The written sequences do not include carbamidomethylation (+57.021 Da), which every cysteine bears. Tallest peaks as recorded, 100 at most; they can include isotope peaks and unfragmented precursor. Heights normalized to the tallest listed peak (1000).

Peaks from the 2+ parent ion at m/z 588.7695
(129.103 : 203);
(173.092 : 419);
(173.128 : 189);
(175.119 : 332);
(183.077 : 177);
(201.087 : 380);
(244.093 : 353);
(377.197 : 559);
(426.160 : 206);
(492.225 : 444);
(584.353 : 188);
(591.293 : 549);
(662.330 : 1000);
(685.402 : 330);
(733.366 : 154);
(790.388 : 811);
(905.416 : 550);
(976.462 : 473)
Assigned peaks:
y1 +R	175.119
y3 +AM	377.197
y4 +D	492.225
y5 +V	591.293
y6 +A	662.330
y7 +A	733.366
y8 +G	790.388
y9 +D	905.416
y10 +A	976.462
b2 +EA	201.087
b2-H2O	183.077
b5-H2O	426.160
a2	173.092
ADG internal	244.093
Putative peptide: EAADGAAVDAMR
Confidence: firm
Alternatives: none in contention
Intensity explained: 88%; Backbone bonds with an ion: 9 of 11; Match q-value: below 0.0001; Order taken from the database: E1-A2, A10-M11

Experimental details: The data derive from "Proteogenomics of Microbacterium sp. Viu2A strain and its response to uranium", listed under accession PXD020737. The sample is from Microbacterium sp. Sample details: strain: Viu2A. The proteins underwent trypsin digestion. Instrument of acquisition: Q Exactive HF.